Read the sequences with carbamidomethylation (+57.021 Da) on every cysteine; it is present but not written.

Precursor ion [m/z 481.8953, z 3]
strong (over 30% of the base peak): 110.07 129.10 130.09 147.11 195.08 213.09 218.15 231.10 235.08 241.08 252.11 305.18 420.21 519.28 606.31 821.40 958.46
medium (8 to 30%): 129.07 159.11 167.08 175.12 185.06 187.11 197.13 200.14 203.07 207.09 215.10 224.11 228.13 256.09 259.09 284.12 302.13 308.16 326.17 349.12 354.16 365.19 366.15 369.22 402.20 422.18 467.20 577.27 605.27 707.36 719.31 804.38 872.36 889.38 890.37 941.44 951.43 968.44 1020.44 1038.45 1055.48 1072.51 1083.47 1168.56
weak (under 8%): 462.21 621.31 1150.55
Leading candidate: EEINHNTSVDSAK
Conf.: confident
Mods: none
Chemical formula: C58H94N18O25
Theoretical neutral mass: 1442.6638 Da
Matched intensity: 74%
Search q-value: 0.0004
Stretches of unproven order: none
Peak assignments:
mz,ion
110.07,immonium H
129.10,y1-18
130.09,y1-17
147.11,y1
159.11,int. SV-28
185.06,int. DS-18
187.11,int. SV
200.14,y2-18
203.07,int. DS
215.10,int. VD
218.15,y2
224.11,int. NH-28
228.13,int. IN
231.10,a2
241.08,b2-18
252.11,int. NH
259.09,b2
284.12,int. SVD-18
302.13,int. SVD
305.18,y3
354.16,b3-18
365.19,int. INH
366.15,int. NHN
402.20,y4-18
420.21,y4
467.20,int. NHNT
519.28,y5
605.27,b5-18
606.31,y6
707.36,y7
719.31,b6-18
804.38,y8-17
821.40,y8
941.44,y9-17
958.46,y9
1055.48,y10-17
1072.51,y10
1168.56,y11-17

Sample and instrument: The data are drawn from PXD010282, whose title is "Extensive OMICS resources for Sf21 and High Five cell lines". Species listed for the study: Spodoptera frugiperda and Trichoplusia ni. The sample: strain: Sf21; material: cells; extract: tryptic peptides, high pH reversed-phase prefractionated; method: MaxQuant Andromeda peak list, HCD FTMS. Protease used: trypsin. These are deconvoluted peaks, so an ion of higher charge, the precursor included, can appear at its 1+ m/z.